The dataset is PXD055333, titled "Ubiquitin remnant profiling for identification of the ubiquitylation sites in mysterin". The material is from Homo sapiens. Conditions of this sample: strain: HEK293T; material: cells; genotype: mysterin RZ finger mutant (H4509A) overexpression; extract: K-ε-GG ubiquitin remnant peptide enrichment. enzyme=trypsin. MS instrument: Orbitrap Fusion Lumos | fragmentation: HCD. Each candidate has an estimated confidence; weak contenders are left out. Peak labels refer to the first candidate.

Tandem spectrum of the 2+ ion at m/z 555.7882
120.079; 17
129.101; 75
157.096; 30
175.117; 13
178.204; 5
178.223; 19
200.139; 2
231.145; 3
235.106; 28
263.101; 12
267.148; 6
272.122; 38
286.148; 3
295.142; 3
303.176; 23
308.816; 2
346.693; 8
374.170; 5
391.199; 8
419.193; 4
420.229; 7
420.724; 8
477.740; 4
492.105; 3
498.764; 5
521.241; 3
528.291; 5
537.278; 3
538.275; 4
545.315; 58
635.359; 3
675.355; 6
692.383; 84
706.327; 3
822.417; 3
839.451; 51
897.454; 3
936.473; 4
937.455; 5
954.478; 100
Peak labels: 175.117 y1 +R, 303.176 y2 +Q, 545.315 y3 +K(gg), 692.383 y4 +F, 346.693 y4^2, 839.451 y5 +F, 420.229 y5^2, 954.478 y6 +D, 477.740 y6^2, 157.096 b2 +GV, 272.122 b3 +D, 419.193 b4 +F, 936.473 b7 +FK(gg)Q, 286.148 y2-NH3, 528.291 y3-NH3, 675.355 y4-NH3, 822.417 y5-NH3, 937.455 y6-NH3, 129.101 a2, 391.199 a4, 235.106 DF-CO internal, 263.101 DF internal, 267.148 FF-CO internal, 295.142 FF internal, 537.278 FFK(gg) internal, 120.079 F immonium
Best candidate: GVDFFK(gg)QR (confidence 99%)
Calculated mass: 1109.5618 Da
Bond coverage: 6 of 7
From protein: ATPase WRNIP1 (WRNIP1, Q96S55)
Residues: 656-663
Taxon: Homo sapiens
Measured neutral mass: 1109.562 Da